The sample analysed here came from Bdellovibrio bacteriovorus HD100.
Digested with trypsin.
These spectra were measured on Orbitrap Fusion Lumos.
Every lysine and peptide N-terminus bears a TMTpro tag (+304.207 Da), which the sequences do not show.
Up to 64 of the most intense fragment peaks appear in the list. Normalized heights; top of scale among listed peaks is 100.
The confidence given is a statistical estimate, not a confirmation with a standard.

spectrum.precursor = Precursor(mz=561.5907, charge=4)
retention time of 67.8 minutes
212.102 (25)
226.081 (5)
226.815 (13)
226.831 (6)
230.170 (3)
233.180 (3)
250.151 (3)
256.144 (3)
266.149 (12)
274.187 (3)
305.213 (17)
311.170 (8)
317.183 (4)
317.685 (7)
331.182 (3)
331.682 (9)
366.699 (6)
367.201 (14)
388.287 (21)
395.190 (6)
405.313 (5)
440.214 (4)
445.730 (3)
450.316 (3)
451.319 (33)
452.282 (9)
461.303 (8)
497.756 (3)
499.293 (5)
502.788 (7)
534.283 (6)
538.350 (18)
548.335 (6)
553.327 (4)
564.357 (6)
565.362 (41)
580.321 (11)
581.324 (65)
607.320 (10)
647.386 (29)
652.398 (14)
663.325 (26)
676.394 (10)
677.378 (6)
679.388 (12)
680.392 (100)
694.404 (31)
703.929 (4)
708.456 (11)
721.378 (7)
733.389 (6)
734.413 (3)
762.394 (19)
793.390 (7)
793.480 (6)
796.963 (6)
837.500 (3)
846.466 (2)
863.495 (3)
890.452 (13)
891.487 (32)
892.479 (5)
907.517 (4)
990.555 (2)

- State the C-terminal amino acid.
  Lysine, written K.

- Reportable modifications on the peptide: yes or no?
  No, none to report.

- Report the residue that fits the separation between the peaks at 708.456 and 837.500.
  The step is 129.044; glutamate (E) has residue mass 129.043 and matches it.

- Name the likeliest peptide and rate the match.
  GGDEVVKLEGLSK [0.99]

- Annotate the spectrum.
  cleaved tag 305.213 | y1 451.319 | b3 534.283 | y2 538.350 | b7(2+) 647.386 | b4 663.325 | b8(2+) 703.929 | y4 708.456 | b5 762.394 | b10(2+) 796.963 | y5 837.500
Probable second peptide in the scan: FEVPNVENK, 3+, precursor 561.99. Ions: y2 565.362 | b2 581.324 | b3 680.392 | y3 694.404 | b5 891.487 | y5 907.517 | b6 990.555